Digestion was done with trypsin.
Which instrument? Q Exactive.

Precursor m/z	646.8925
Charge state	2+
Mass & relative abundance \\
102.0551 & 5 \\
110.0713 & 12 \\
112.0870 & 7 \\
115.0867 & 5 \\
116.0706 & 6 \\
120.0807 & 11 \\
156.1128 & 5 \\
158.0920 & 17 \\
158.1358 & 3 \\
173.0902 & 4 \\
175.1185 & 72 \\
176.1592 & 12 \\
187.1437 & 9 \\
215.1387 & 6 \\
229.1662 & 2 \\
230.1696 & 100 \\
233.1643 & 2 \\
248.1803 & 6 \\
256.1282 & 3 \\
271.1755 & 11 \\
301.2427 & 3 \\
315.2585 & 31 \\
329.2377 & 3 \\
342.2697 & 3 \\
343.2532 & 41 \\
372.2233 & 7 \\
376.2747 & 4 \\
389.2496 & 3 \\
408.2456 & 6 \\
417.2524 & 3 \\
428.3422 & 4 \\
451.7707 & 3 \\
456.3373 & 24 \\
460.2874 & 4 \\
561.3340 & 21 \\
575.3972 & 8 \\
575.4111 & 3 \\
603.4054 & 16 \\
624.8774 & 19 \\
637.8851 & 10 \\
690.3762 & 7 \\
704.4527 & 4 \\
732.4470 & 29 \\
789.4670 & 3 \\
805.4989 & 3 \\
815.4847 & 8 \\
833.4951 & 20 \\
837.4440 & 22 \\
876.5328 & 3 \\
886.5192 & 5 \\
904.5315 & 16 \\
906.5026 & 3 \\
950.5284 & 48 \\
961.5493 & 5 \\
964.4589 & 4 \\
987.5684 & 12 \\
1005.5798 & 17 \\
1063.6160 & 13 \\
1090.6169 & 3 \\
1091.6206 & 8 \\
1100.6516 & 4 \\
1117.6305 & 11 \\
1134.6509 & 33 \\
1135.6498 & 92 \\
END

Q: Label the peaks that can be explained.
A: y1 = 175.1185, y3 = 389.2496, y4 = 460.2874, y5 = 561.3340, y6 = 690.3762, y7 = 837.4440, y8 = 950.5284, b1 = 343.2532, b2 = 456.3373, b3 = 603.4054, b4 = 732.4470, b5 = 833.4951, b6 = 904.5315, b7 = 1005.5798, y1-NH3 = 158.0920, y2-NH3 = 271.1755, y3-NH3 = 372.2233, b5-H2O = 815.4847, b6-H2O = 886.5192, b7-H2O = 987.5684, b8-H2O = 1100.6516, a1 = 315.2585, a2 = 428.3422, a3 = 575.4111, a4 = 704.4527, a5 = 805.4989, a6 = 876.5328, prec-H2O++ = 637.8851, int TA = 173.0902, int TL-CO = 187.1437, int TL = 215.1387, imm E = 102.0551, imm R-NH3 = 112.0870, imm F = 120.0807, intact tag = 230.1696

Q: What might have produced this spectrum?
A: [+229.1629]-ILFETATLR
Conf.: very strong

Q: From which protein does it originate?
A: Histidine kinase/HSP90-like ATPase domain-containing protein (NEMVEDRAFT_v1g181671, A7RT97), residues 733 to 741.

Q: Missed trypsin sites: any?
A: No missed cleavages.

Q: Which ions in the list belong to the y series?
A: y1, y3, y4, y5, y6, y7 and y8.